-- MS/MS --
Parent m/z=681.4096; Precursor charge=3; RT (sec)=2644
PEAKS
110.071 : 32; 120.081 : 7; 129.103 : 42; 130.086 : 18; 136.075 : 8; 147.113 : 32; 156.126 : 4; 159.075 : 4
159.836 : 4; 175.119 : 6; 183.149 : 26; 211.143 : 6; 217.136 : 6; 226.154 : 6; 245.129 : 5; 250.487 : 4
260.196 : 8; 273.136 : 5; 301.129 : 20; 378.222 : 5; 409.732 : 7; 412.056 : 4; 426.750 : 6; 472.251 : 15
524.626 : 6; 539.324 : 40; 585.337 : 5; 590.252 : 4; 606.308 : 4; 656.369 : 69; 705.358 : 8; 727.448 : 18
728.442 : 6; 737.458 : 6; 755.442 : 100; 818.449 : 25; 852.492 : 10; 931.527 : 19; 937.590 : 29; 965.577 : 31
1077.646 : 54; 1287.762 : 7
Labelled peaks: 110.071 = immonium H, 129.103 = y1-H2O+, 130.086 = y1-NH3+, 147.113 = y1+, 183.149 = internal PI-CO, 211.143 = internal PI, 226.154 = internal PK, 260.196 = y2+, 378.222 = b7++, 426.750 = b8++, 472.251 = b4+, 539.324 = y9++, 585.337 = b5+, 656.369 = b6+, 727.448 = a7+, 737.458 = y6+, 755.442 = b7+, 852.492 = b8+, 965.577 = b9+, 1077.646 = y9+, 1287.762 = y11+
First choice: LRSDIAVPIPKDHQVLIK (confidence 99%)
PTMs: none
Elemental formula: C93H160N26O25
Theoretical neutral mass: 2041.2048 Da
Explained intensity: 74%
Backbone bonds with an ion: 9 of 17
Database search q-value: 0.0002
From protein: Quinone oxidoreductase (CRYZ, Q08257)
Position in protein: 24-41
Precursor neutral mass: 2041.207 Da

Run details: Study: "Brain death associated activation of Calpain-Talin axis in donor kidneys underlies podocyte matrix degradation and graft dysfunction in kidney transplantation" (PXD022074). Sample from Homo sapiens. Conditions of this sample: run type: fraction series; material: kidney cortex biopsy, pooled; fraction: gel slice 16. Cleaved with trypsin. Measured on Q Exactive HF.